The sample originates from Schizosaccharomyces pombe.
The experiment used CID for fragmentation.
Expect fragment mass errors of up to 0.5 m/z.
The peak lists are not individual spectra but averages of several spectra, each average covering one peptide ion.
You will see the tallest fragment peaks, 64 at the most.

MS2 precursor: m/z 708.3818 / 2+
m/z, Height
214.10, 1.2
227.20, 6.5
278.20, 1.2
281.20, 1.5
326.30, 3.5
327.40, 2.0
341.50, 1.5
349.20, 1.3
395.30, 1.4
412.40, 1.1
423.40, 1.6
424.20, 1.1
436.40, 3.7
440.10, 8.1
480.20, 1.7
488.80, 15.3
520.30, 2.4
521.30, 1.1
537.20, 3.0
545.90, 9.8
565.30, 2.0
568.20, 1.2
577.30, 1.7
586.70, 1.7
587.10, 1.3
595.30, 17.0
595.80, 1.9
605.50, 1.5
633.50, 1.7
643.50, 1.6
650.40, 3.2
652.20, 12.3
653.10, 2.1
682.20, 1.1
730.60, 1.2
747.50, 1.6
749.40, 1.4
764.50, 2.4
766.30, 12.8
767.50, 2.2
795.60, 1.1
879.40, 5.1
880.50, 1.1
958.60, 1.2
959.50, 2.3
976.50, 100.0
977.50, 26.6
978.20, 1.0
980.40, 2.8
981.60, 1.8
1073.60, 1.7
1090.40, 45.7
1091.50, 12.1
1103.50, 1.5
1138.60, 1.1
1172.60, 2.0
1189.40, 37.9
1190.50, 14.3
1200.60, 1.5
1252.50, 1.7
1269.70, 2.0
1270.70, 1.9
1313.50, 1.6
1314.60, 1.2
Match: IIVNPINSESAMK
P(correct): 99%
Molecular formula: C61H106N16O20S
Calculated mass: 1414.7490 Da
Matched intensity: 87%
Cleavages seen: 8 of 12
Stretches of unproven order: S10-K13
Peaks accounted for:
ion	m/z
y9	976.50
y10	1090.40
y11	1189.40
y9+i	977.50
y11^2	595.30
y9^2	488.80
y11+i	1190.50
y7	766.30
y6	652.20
y10+i	1091.50
y10^2	545.90
b4 or y8^2	440.10
b2	227.20
y8	879.40
y4	436.40
b3	326.30
b6	650.40
b5	537.20
b9	980.40
b5-NH3	520.30
b7	764.50
y9-NH3	959.50
y6+i	653.10
y5	565.30
y11-NH3	1172.60
b9+i	981.60
b5-NH3+i	521.30
y8+i	880.50